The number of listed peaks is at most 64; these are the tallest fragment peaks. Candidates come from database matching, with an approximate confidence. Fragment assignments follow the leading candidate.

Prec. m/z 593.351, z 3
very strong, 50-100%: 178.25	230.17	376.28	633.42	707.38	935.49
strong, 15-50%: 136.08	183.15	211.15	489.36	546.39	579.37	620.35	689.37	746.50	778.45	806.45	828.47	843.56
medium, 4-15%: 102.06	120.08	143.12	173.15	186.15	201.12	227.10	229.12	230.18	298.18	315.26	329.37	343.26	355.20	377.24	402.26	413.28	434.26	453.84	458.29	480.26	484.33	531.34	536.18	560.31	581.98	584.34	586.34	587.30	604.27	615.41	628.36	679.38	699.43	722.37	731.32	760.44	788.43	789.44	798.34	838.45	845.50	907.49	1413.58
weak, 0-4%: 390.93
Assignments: intact tag = 230.17, y4 = 633.42, b4 = 707.38, y1 = 376.28, b6 = 935.49, internal-PL-CO = 183.15, y3 = 546.39, b4-H2O = 689.37, b5 = 806.45, y6 = 843.56, b3 = 620.35, y5 = 746.50, a5 = 778.45, internal-PL = 211.15, y2 = 489.36, a6 = 907.49, b1 = 377.24, imm(F) = 120.08, b2 = 434.26, a4 = 679.38, imm(E) = 102.06, y6-H2O^2 = 413.28, internal-PLS = 298.18, y4-H2O = 615.41, b5-H2O = 788.43, internal-EP = 227.10, internal-LS = 201.12, internal-PLSG = 355.20, internal-VE = 229.12
Putative IDs: {"(tmt)-FGWSVEPLSGLK(tmt)": 0.99}
Cleavages seen: 11 of 11
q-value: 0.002
Species: Desulfitobacterium hafniense
Measured neutral mass: 1777.031 Da
Order taken from the database: none

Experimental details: organism=Desulfitobacterium hafniense DCB-2. Experimental condition: strain: DCB-2; material: cells; extract: OFF-Gel peptide fraction; fraction: 07. Peptides were produced with trypsin as the protease. Peptides were fragmented with HCD and the spectra were recorded on Orbitrap Fusion Lumos.